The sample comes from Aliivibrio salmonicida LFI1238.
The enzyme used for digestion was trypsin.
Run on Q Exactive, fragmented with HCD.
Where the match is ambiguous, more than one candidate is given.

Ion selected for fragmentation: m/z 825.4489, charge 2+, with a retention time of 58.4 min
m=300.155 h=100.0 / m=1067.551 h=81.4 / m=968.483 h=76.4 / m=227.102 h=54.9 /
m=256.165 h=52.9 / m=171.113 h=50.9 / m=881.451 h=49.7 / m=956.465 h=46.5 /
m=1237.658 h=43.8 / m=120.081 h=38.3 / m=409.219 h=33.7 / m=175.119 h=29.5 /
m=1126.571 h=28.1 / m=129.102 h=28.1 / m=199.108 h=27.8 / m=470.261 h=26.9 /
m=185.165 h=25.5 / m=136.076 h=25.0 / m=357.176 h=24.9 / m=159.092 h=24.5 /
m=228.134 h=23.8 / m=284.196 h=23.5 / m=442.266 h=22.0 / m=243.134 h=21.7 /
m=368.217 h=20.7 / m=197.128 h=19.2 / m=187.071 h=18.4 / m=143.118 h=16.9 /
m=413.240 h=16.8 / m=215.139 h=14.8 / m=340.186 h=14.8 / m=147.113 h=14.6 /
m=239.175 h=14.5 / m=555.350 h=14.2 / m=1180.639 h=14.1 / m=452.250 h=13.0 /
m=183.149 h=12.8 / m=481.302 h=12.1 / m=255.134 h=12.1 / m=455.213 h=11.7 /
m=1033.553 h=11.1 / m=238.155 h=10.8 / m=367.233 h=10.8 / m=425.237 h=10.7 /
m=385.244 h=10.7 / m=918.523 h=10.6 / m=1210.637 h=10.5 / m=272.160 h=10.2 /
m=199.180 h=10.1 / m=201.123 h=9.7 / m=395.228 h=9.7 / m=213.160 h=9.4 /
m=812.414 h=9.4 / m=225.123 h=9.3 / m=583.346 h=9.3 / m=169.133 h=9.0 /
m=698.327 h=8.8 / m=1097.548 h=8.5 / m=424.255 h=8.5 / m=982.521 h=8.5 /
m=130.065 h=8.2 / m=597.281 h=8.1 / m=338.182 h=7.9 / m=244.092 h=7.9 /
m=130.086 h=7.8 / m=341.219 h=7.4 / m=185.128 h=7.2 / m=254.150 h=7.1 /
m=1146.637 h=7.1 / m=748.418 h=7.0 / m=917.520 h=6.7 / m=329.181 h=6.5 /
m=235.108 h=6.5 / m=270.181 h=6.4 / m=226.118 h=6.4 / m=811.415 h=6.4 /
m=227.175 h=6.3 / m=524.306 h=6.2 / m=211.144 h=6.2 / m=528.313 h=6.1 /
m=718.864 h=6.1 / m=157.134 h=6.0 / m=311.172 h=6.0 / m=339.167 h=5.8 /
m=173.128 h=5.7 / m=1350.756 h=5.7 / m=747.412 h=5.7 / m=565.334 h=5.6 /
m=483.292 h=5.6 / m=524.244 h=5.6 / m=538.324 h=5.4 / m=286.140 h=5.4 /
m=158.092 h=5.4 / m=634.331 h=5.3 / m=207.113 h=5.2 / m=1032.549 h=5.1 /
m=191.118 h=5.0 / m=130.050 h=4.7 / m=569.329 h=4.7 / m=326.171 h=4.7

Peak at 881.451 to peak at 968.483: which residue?
The interval measures 87.032 and matches serine (S), residue mass 87.032.

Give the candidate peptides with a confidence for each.
LGELGIVSPLFDAYR
Confidence: secure, 99%

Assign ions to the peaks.
* 175.119 = y1
* 338.182 = y2
* 409.219 = y3
* 524.244 = y4
* 881.451 = y7
* 968.483 = y8
* 1067.551 = y9
* 1180.639 = y10
* 1237.658 = y11
* 171.113 = b2
* 300.155 = b3
* 413.240 = b4
* 470.261 = b5
* 583.346 = b6
* 158.092 = y1-NH3
* 395.228 = b4-H2O
* 452.250 = b5-H2O
* 565.334 = b6-H2O
* 143.118 = a2
* 272.160 = a3
* 385.244 = a4
* 442.266 = a5
* 555.350 = a6
* 183.149 = int(PL-CO)
* 185.165 = int(IV-CO)
* 187.071 = int(GE)
* 207.113 = int(AY-CO)
* 211.144 = int(PL)
* 213.160 = int(IV)
* 215.139 = int(EL-CO)
* 225.123 = int(EL-H2O)
* 235.108 = int(AY)
* 243.134 = int(EL)
* 270.181 = int(GIV)
* 284.196 = int(LGI)
* 357.176 = int(GELG)
* 120.081 = F immonium
* 136.076 = Y immonium